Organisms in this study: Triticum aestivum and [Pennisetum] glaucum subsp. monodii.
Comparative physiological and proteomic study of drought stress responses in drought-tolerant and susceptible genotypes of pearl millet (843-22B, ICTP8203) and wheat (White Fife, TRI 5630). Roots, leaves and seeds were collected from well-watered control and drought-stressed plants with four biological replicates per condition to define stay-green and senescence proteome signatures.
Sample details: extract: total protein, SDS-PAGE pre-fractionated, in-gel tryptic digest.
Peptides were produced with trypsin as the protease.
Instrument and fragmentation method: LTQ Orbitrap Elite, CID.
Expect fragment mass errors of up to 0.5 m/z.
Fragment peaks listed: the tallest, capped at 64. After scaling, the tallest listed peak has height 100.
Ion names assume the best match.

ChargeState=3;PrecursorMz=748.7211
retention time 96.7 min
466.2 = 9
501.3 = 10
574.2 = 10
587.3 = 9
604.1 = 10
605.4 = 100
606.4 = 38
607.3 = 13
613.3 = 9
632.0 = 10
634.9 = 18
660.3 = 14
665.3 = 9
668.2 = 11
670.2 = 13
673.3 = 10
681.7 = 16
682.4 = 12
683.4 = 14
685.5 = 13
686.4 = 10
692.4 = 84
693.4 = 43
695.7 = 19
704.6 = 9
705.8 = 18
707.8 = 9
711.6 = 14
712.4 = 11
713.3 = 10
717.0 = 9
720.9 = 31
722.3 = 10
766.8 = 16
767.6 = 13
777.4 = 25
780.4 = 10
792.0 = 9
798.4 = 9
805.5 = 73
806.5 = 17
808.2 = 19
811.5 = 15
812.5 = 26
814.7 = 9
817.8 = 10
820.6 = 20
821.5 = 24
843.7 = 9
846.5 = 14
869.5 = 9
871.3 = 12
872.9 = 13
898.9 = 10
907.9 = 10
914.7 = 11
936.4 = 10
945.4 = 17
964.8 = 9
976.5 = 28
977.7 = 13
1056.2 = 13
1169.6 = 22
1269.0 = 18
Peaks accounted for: y4 605.4 | y5 692.4 | y6 805.5 | y7 976.5 | b6 683.4 | b7 798.4 | b8 869.5 | b12 1169.6 | b13++ 634.9 | b16++ 820.6 | b7-H2O 780.4 | y4 13C 606.4 | y5 13C 693.4 | y6 13C 806.5 | y7 13C 977.7
Possible peptides:
1) ELIQQADAGEGGVK[+43.0058]LSPWFR (confidence 90%)
Modified residues: carbamylation on K14
Chemical formula: C100H154N28O31
Calculated mass: 2243.1335 Da
Error: +3.6 ppm
Intensity explained: 44%
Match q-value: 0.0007
Observed mass: 2243.141 Da
Residues whose order the peaks leave open: E1-A6, G9-G12, P17-R20